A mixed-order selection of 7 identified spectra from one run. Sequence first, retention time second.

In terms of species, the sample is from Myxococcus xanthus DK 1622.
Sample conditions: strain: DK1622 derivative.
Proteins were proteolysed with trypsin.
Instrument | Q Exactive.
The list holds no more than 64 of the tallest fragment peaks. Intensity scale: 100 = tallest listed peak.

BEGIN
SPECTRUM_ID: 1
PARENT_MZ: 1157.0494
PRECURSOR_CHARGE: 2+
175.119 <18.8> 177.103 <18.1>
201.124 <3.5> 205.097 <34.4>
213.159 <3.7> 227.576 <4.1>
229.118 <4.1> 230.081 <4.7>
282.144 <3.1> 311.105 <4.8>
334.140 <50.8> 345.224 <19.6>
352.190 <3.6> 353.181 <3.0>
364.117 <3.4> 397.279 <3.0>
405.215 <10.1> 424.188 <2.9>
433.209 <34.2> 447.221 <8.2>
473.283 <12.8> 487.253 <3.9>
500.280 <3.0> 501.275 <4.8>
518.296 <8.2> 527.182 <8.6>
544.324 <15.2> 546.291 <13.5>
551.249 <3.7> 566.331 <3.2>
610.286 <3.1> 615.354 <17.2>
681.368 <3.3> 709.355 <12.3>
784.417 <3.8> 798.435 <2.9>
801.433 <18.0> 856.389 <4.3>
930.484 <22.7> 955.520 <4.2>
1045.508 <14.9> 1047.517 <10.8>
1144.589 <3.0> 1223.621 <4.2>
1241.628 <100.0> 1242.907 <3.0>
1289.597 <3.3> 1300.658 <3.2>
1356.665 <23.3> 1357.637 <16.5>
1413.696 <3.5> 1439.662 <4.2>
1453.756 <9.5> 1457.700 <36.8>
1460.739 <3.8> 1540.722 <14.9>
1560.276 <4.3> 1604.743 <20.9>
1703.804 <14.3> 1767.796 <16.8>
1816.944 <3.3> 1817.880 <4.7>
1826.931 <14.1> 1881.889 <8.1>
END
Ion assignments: 175.119 y1 +R | 345.224 y3 +GL | 473.283 y4 +Q | 544.324 y5 +A | 615.354 y6 +A | 801.433 y7 +W | 930.484 y8 +E | 1045.508 y9 +D | 1144.589 y10 +V | 1241.628 y11 +P | 1356.665 y12 +D | 1457.700 y13 +T | 1604.743 y14 +M(ox) | 1767.796 y15 +Y | 205.097 b2 +GF | 334.140 b3 +E | 433.209 b4 +V | 546.291 b5 +L | 709.355 b6 +Y | 856.389 b7 +M(ox) | 784.417 y7-NH3 | 1223.621 y11-H2O | 1703.804 y15-CH4SO | 177.103 a2 | 405.215 a4 | 518.296 a5 | 201.124 internal EV-CO | 213.159 internal VL | 229.118 internal EV | 311.105 internal YM(ox) | 364.117 internal M(ox)TD | 424.188 internal LYM(ox) | 527.182 internal YM(ox)TD
Best hit: GFEVLYM(ox)TDPVDEWAAQGLR
Match probability: 99%
Other possibilities: nothing close
Retention time: 96.7 min

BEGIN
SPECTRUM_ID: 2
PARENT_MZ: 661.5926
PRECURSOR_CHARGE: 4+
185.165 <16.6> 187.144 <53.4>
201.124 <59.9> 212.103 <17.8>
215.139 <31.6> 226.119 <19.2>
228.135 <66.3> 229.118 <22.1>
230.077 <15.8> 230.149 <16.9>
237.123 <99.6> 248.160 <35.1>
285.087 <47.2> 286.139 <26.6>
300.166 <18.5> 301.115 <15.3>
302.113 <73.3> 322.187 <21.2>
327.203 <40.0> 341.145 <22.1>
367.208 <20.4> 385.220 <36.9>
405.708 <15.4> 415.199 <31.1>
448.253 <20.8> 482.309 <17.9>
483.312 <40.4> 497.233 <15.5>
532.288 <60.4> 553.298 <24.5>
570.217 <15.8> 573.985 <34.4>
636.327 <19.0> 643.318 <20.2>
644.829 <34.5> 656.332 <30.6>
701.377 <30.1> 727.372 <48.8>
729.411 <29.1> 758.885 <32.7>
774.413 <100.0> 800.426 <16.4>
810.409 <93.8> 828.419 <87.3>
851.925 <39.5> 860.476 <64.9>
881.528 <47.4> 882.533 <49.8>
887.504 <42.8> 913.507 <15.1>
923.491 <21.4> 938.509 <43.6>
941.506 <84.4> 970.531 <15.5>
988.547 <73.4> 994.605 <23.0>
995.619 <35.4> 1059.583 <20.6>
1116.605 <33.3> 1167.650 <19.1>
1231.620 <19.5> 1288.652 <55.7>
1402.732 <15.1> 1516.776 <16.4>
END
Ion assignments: 248.160 y2 +TK | 385.220 y3 +H | 532.288 y4 +F | 774.413 y6 +LE | 887.504 y7 +L | 988.547 y8 +T | 1059.583 y9 +A | 1116.605 y10 +G | 1231.620 y11 +D | 1288.652 y12 +G | 644.829 y12²⁺ | 701.377 y13²⁺ +L | 1516.776 y14 +D | 758.885 y14²⁺ | 851.925 y15²⁺ +W | 656.332 b7 | 727.372 b8 +A | 828.419 b9 +T | 941.506 b10 +L | 230.149 y2-H2O | 367.208 y3-H2O | 643.318 y5-H2O | 970.531 y8-H2O | 810.409 b9-H2O | 405.708 b9-H2O²⁺ | 923.491 b10-H2O | 800.426 a9 | 913.507 a10 | 187.144 internal TL-CO | 201.124 internal DL-CO | 215.139 internal TL | 229.118 internal DL | 230.077 internal ND | 286.139 internal DLG | 301.115 internal GDGA | 302.113 internal WD | 415.199 internal LWD
Best hit: KIAGNDGATLWDLGDGATLLEFHTK
Match probability: 99%
Other possibilities: nothing close
Retention time: 90.2 min

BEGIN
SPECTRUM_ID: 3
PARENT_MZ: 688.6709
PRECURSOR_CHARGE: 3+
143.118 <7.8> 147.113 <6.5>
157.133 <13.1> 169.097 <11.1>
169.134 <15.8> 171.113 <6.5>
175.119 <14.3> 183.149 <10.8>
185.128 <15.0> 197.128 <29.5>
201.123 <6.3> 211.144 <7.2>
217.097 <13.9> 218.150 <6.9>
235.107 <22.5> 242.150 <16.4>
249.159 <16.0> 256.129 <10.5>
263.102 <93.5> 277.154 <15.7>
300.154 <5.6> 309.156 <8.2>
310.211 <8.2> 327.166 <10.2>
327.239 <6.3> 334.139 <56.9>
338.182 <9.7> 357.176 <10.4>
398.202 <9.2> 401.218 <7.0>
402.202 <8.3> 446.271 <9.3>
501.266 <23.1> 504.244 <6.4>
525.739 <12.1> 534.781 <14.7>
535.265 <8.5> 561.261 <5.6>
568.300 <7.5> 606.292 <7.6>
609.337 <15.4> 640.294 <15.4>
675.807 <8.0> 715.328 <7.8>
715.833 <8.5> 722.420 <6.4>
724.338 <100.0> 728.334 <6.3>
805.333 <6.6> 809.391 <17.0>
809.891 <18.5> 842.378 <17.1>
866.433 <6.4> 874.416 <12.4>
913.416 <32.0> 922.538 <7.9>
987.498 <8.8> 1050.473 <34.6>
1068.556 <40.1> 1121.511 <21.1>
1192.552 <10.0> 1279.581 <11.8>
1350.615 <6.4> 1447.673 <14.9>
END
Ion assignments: 175.119 y1 +R | 338.182 y2 +Y | 728.334 y5 +FEN | 842.378 y6 +N | 913.416 y7 +A | 1050.473 y8 +H | 525.739 y8²⁺ | 1121.511 y9 +A | 561.261 y9²⁺ | 1192.552 y10 +A | 1279.581 y11 +S | 640.294 y11²⁺ | 1350.615 y12 +A | 675.807 y12²⁺ | 1447.673 y13 +P | 724.338 y13²⁺ | 809.391 y15²⁺ +GL | 263.102 b2 +FD | 334.139 b3 +A | 504.244 b5 +LG | 715.328 y13-H2O²⁺ | 235.107 a2 | 143.118 internal LG-CO | 157.133 internal AL-CO | 169.097 internal PA | 171.113 internal LG | 183.149 internal LP-CO | 185.128 internal AL | 211.144 internal LP | 242.150 internal ALG | 256.129 internal PAS | 300.154 internal DAL | 327.166 internal PASA | 357.176 internal DALG | 398.202 internal PASAA | 535.265 internal PASAAH | 715.833 y13-H2O²⁺+i | 809.891 y15²⁺+i
Best hit: FDALGLPASAAHANFENYR
Match probability: 99%
Other possibilities: nothing close
Retention time: 69.1 min

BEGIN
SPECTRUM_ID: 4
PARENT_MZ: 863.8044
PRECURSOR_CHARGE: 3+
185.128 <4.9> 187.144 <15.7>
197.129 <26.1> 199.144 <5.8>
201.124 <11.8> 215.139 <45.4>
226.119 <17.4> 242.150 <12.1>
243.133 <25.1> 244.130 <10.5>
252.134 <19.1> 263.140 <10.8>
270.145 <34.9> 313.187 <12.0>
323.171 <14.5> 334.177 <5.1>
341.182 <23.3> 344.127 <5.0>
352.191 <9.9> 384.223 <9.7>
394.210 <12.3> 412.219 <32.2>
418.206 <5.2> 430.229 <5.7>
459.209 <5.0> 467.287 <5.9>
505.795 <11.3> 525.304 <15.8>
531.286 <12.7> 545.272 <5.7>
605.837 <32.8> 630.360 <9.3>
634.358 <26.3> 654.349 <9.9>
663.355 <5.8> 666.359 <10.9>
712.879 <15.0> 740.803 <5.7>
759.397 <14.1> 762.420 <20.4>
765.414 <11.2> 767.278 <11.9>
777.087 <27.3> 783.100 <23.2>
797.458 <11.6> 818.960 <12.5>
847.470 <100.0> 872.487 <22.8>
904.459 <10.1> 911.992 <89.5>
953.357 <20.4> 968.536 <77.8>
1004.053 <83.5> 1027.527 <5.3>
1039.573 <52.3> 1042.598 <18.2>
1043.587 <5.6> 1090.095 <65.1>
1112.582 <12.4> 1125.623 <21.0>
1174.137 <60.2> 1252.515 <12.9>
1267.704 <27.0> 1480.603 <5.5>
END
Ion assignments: 797.458 y8 | 505.795 y10²⁺ +GR | 605.837 y12²⁺ +AE | 663.355 y13²⁺ +D | 712.879 y14²⁺ +V | 762.420 y15²⁺ +V | 818.960 y16²⁺ +L | 847.470 y17²⁺ +G | 911.992 y18²⁺ +E | 968.536 y19²⁺ +L | 1004.053 y20²⁺ +A | 1039.573 y21²⁺ +A | 1090.095 y22²⁺ +T | 1125.623 y23²⁺ +A | 1174.137 y24²⁺ +P | 783.100 y24³⁺ | 243.133 b2 +LE | 654.349 b7 | 215.139 a2 | 185.128 internal AL | 199.144 internal VV | 226.119 internal ATA-H2O | 244.130 internal ATA | 252.134 internal PAT-H2O | 270.145 internal PAT | 341.182 internal PATA | 412.219 internal PATAA | 525.304 internal PATAAL
Best hit: LEPATAALEGLVVDAEGRPLGGAQVR
Match probability: 99%
Other possibilities: nothing close
Retention time: 95.0 min

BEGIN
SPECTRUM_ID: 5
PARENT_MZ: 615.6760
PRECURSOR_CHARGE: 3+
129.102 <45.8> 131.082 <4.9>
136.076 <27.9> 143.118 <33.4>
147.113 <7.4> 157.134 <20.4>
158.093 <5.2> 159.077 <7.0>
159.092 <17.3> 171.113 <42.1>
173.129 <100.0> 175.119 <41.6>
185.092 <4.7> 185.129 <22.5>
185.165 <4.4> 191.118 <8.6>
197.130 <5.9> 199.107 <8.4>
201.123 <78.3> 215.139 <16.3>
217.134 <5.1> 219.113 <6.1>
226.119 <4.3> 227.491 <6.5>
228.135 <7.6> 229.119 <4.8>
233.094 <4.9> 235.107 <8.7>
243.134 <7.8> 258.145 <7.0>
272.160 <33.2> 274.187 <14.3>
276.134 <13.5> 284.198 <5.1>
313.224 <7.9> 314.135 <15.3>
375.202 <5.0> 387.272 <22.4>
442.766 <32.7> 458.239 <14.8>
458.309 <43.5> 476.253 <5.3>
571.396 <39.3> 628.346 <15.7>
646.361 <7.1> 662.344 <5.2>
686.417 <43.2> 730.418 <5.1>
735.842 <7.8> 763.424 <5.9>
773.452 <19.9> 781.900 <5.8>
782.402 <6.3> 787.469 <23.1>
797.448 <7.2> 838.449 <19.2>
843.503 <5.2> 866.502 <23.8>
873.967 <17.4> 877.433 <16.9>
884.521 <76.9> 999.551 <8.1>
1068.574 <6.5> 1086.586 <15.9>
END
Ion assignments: 175.119 y1 +R | 274.187 y2 +V | 387.272 y3 +I | 458.309 y4 +A | 571.396 y5 +L | 686.417 y6 +D | 787.469 y7 +T | 884.521 y8 +P | 442.766 y8²⁺ | 999.551 y9 +D | 1086.586 y10 +S | 201.123 b2 +SL | 272.160 b3 +A | 476.253 b5 +FG | 646.361 b7 +LG | 158.093 y1-NH3 | 866.502 y8-H2O | 1068.574 y10-H2O | 458.239 b5-H2O | 628.346 b7-H2O | 173.129 a2 | 143.118 internal GL-CO | 157.134 internal LA-CO | 171.113 internal GL | 185.129 internal LA | 191.118 internal AF-CO | 199.107 internal PT | 219.113 internal AF | 228.135 internal GLG | 229.119 internal DL | 258.145 internal GLS | 276.134 internal AFG | 284.198 internal LGL | 314.135 internal DPT | 375.202 internal FGLG
Best hit: SLAFGLGLSDPTDLAIVR
Match probability: 99%
Other possibilities: nothing close
Retention time: 101.7 min

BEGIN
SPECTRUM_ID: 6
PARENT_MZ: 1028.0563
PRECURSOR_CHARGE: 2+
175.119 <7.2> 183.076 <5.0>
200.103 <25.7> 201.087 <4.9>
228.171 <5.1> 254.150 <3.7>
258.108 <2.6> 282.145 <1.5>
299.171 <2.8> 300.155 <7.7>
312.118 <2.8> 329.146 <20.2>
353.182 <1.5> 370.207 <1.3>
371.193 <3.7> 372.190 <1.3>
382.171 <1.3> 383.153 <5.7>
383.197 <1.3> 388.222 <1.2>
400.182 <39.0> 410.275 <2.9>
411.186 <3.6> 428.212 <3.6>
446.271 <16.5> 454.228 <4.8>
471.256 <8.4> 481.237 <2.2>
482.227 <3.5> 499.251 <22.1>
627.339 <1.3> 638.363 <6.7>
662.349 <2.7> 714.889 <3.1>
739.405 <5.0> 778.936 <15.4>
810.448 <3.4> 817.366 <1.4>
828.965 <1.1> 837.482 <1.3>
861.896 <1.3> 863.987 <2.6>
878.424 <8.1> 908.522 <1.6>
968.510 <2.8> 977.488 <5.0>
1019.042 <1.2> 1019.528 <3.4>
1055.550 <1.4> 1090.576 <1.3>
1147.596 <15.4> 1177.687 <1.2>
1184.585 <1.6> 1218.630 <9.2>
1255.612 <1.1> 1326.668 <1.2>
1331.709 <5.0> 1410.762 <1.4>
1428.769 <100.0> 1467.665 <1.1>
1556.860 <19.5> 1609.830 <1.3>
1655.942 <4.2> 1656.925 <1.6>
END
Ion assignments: 175.119 y1 +R | 446.271 y4 +ATV | 662.349 y6 +TD | 878.424 y8 +SE | 977.488 y9 +V | 1090.576 y10 +L | 1147.596 y11 +G | 1218.630 y12 +A | 1331.709 y13 +L | 1428.769 y14 +P | 714.889 y14²⁺ | 1556.860 y15 +K | 778.936 y15²⁺ | 1655.942 y16 +V | 863.987 y17²⁺ +A | 200.103 b2 +AQ | 329.146 b3 +E | 400.182 b4 +A | 499.251 b5 +V | 837.482 b8 +KPL | 908.522 b9 +A | 1177.687 b12 +GLV | 1609.830 b16 | 1410.762 y14-H2O | 183.076 b2-NH3 | 312.118 b3-NH3 | 382.171 b4-H2O | 383.153 b4-NH3 | 481.237 b5-H2O | 482.227 b5-NH3 | 739.405 b15-NH3²⁺ | 372.190 a4 | 471.256 a5 | 201.087 internal EA | 228.171 internal VK | 258.108 internal QE | 282.145 internal EAV-H2O | 300.155 internal EAV | 410.275 internal KPLA | 428.212 internal QEAV
Best hit: AQEAVKPLAGLVSETDATVR
Match probability: 99%
Other possibilities: nothing close
Retention time: 62.5 min

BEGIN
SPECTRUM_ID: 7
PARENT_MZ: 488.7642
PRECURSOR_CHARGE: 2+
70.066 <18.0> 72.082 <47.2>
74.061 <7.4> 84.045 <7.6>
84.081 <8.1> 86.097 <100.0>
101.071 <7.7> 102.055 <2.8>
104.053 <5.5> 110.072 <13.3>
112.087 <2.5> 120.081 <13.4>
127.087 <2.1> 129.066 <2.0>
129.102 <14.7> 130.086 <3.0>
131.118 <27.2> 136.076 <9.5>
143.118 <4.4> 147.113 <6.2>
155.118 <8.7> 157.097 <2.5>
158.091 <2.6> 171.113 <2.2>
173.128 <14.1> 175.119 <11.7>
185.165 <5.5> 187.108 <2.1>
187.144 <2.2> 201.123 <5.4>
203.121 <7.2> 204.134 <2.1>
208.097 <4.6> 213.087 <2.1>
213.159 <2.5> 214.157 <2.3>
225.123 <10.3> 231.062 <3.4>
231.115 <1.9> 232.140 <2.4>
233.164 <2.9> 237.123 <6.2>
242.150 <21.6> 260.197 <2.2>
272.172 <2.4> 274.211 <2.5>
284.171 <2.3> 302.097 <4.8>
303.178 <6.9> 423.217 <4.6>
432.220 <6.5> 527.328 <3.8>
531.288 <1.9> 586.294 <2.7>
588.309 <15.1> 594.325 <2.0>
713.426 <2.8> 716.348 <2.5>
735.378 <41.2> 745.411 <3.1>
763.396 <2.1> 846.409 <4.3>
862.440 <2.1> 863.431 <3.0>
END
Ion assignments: 175.119 y1 +R | 232.140 y2 +G | 303.178 y3 +A | 432.220 y4 +E | 531.288 y5 +V | 588.309 y6 +G | 735.378 y7 +F | 863.431 y8 +Q | 242.150 b2 +LQ | 158.091 y1-NH3 | 846.409 y8-NH3 | 423.217 y8-H2O²⁺ | 225.123 b2-NH3 | 214.157 a2 | 129.066 internal AG | 129.102 internal GV-CO | 157.097 internal GV | 72.082 immonium V | 84.045 immonium E-H2O | 86.097 immonium L/I | 101.071 immonium Q | 102.055 immonium E | 112.087 immonium R-NH3 | 120.081 immonium F
Best hit: LQFGVEAGR
Match probability: 99%
Other possibilities: nothing close
Retention time: 39.7 min